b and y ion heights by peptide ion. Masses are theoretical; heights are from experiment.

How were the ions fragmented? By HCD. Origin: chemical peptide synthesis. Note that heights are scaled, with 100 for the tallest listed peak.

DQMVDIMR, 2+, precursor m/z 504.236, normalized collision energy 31
> 175.12/31 "y1"
> 244.09/89 "b2"
> 306.16/11 "y2"
> 317.17/1 "y5(2+)"
> 375.13/8 "b3"
> 382.69/2 "y6(2+)"
> 419.24/35 "y3"
> 534.27/51 "y4"
> 589.23/1 "b5"
> 633.34/58 "y5"
> 702.31/1 "b6"
> 764.38/100 "y6"
> 833.35/1 "b7"
> 892.44/2 "y7"

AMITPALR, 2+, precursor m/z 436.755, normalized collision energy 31
> 175.12/81 "y1"
> 203.08/68 "b2"
> 228.65/22 "y4(2+)"
> 279.17/11 "y5(2+)"
> 288.20/9 "y2"
> 316.17/13 "b3"
> 335.72/1 "y6(2+)"
> 359.24/9 "y3"
> 417.22/4 "b4"
> 456.29/81 "y4"
> 514.27/1 "b5"
> 557.34/81 "y5"
> 585.31/3 "b6"
> 670.42/100 "y6"
> 698.39/1 "b7"
> 801.47/5 "y7"

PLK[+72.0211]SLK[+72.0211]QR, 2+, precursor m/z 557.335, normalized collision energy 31
> 175.12/23 "y1"
> 211.14/34 "b2"
> 303.18/13 "y2"
> 352.21/2 "y5(2+)"
> 411.26/31 "b3"
> 452.27/16 "y6(2+)"
> 498.29/10 "b4"
> 503.29/21 "y3"
> 508.81/8 "y7(2+)"
> 611.38/3 "b5"
> 616.38/22 "y4"
> 703.41/100 "y5"
> 811.49/2 "b6"
> 903.53/82 "y6"
> 939.55/2 "b7"
> 1016.61/31 "y7"

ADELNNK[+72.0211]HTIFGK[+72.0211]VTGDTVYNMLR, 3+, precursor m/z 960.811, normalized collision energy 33
> 175.12/21 "y1"
> 187.07/11 "b2"
> 288.20/8 "y2"
> 316.11/14 "b3"
> 419.24/2 "y3"
> 533.29/8 "y4"
> 696.35/31 "y5"
> 795.42/16 "y6"
> 806.90/3 "b13(2+)"
> 857.40/3 "b7"
> 896.47/31 "y7"
> 994.46/10 "b8"
> 1011.49/18 "y8"
> 1012.52/7 "y17(2+)"
> 1068.51/47 "y9"
> 1095.51/10 "b9"
> 1169.56/100 "y10"
> 1174.57/2 "b20(2+)"
> 1208.59/17 "b10"
> 1226.62/4 "y20(2+)"
> 1268.63/32 "y11"
> 1355.66/14 "b11"
> 1412.68/14 "b12"
> 1525.77/11 "y13"
> 1612.80/6 "b13"
> 1672.84/4 "y14"

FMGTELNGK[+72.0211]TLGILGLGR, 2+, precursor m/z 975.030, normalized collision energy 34
> 175.12/17 "y1"
> 232.14/25 "y2"
> 279.12/17 "b2"
> 336.14/11 "b3"
> 345.22/7 "y3"
> 402.25/44 "y4"
> 437.19/5 "b4"
> 515.33/43 "y5"
> 566.23/4 "b5"
> 628.41/12 "y6"
> 685.44/59 "y7"
> 793.35/4 "b7"
> 798.52/34 "y8"
> 850.38/5 "b8"
> 899.57/75 "y9"
> 1099.68/22 "y10"
> 1156.70/89 "y11"
> 1270.75/100 "y12"
> 1383.83/55 "y13"
> 1512.87/21 "y14"
> 1613.92/3 "y15"
> 1670.94/22 "y16"

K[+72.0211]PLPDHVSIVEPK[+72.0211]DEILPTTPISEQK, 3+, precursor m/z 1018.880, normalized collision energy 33
> 147.11/22 "y1"
> 298.18/16 "b2"
> 411.26/10 "b3"
> 473.75/11 "b8(2+)"
> 491.25/12 "y4"
> 500.77/9 "y9(2+)"
> 644.35/7 "b11(2+)"
> 692.88/5 "b12(2+)"
> 701.38/40 "y6"
> 802.43/5 "y7"
> 850.45/12 "b14(2+)"
> 859.47/11 "b7"
> 914.97/10 "b15(2+)"
> 946.50/6 "b8"
> 1000.53/100 "y9"
> 1059.58/13 "b9"
> 1113.61/31 "y10"
> 1158.65/19 "b10"
> 1226.70/5 "y11"
> 1287.69/67 "b11"
> 1355.74/6 "y12"
> 1470.77/10 "y13"

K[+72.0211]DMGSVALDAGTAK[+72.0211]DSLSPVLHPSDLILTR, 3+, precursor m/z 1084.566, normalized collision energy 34
> 175.12/40 "y1"
> 316.15/44 "b2"
> 389.25/7 "y3"
> 447.19/18 "b3"
> 615.42/26 "y5"
> 645.31/8 "b13(2+)"
> 914.53/100 "y8"
> 1051.59/33 "y9"
> 1164.67/16 "y10"
> 1360.79/28 "y12"
> 1447.83/18 "y13"

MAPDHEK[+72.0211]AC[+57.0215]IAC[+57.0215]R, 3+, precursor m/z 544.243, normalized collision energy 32
> 175.12/52 "y1"
> 203.08/100 "b2"
> 341.14/1 "b6(2+)"
> 415.16/1 "b4"
> 476.71/5 "b8(2+)"
> 552.22/2 "b5"
> 666.30/82 "y10(2+)"
> 728.80/7 "b12(2+)"
> 881.38/5 "b7"
> 1079.50/1 "y8"
> 1331.58/11 "y10"
> 1456.60/1 "b12"

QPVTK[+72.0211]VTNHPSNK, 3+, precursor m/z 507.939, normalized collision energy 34
> 147.11/14 "y1"
> 223.12/4 "y4(2+)"
> 226.12/7 "b2"
> 261.16/14 "y2"
> 291.65/11 "y5(2+)"
> 348.19/13 "y3"
> 348.67/6 "y6(2+)"
> 399.20/13 "y7(2+)"
> 445.24/100 "y4"
> 448.73/17 "y8(2+)"
> 548.79/26 "y9(2+)"
> 582.30/15 "y5"
> 599.31/36 "y10(2+)"
> 648.85/7 "y11(2+)"
> 696.34/13 "y6"
> 797.39/51 "y7"
> 896.46/40 "y8"
> 1096.57/8 "y9"